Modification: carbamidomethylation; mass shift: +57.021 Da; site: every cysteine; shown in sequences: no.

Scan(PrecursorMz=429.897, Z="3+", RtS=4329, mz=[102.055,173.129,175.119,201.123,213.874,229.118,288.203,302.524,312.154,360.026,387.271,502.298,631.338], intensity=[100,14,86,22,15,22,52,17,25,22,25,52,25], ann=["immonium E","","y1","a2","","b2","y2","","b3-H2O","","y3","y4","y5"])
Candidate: LDTVEVEDVLR, 99%
Mods: none
Elemental formula: C55H94N14O21
Bonds covered: 6 of 10

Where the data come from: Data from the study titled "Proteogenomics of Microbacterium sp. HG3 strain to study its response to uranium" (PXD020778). Material from Microbacterium sp. was analysed. Sample details: strain: HG3. The digesting enzyme was trypsin. Data were collected on Q Exactive HF.